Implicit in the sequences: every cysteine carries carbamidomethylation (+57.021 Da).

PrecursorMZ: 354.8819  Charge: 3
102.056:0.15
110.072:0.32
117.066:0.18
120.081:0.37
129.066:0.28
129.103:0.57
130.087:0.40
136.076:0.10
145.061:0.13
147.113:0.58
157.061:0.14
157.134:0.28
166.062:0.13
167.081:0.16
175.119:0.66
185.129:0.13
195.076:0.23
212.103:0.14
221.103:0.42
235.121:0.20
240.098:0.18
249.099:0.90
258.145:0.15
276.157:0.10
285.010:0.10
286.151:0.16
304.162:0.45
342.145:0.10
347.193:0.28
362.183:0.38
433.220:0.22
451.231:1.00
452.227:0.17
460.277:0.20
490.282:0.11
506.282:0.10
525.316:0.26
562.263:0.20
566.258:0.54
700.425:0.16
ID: KPHPIETLK - probable, 90%
Error: +0.5 ppm | Explained intensity: 20% | Bond coverage: 3 of 8 | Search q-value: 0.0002 | From protein: Titin (TTN, Q8WZ42) | Location: 8331-8339 | Measured neutral mass: 1061.624 Da | Order not shown by the fragments: K1-H3, P4-I5, E6-L8
Matched peaks:
102.056 imm(E)
110.072 imm(H)
129.103 y1-H2O
130.087 y1-NH3
147.113 y1
490.282 y4
700.425 y6

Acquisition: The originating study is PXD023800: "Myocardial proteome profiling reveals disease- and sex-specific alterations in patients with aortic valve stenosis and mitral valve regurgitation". Sampled organism(s): Homo sapiens. Conditions of this sample: run type: pooled QC; method: Q Exactive HF-X, label-free data-dependent acquisition, unfractionated. The peptides come from proteins digested with trypsin. Fragmented by HCD.